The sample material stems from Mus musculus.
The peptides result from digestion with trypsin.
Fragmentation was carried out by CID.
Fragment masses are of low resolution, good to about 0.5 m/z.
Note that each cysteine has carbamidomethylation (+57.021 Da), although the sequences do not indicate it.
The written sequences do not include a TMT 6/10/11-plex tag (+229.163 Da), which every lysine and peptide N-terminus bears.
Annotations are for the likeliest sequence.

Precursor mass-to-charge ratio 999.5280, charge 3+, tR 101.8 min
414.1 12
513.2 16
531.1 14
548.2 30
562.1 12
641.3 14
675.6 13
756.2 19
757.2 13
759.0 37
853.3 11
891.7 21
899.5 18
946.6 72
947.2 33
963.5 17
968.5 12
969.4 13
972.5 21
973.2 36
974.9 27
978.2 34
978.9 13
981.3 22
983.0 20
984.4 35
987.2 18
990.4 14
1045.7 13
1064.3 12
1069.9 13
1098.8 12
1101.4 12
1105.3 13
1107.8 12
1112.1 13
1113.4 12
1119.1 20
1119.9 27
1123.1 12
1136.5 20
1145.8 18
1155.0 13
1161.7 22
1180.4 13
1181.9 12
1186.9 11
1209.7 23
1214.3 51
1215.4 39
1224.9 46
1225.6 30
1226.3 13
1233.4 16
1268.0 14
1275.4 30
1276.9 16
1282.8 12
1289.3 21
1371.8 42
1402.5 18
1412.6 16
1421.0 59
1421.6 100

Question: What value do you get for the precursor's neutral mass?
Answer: A neutral mass of 2995.562 Da follows from (m/z − 1.00728) × 3.

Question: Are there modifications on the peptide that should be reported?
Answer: The answer is no.

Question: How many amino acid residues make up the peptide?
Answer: Peptide length = 25 residues.

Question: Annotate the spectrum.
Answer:
* 548.2 = y5
* 759.0 = y7
* 1289.3 = y11
* 1402.5 = y12
* 891.7 = y16++
* 899.5 = y24+++
* 414.1 = b2
* 513.2 = b3
* 641.3 = b4
* 756.2 = b5
* 1101.4 = b8
* 1214.3 = b9
* 1119.9 = b18++
* 1224.9 = b20++
* 1371.8 = b23++
* 1421.6 = b24++
* 984.4 = b16-H2O++
* 1215.4 = b9 isotope

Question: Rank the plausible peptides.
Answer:
1. AIVQDQGCLPGLILFMDHPNPPVVH | almost certain

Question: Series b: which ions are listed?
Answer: b2, b3, b4, b5, b8, b9, b18, b20, b23 and b24.

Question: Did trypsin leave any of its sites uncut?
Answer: There are none.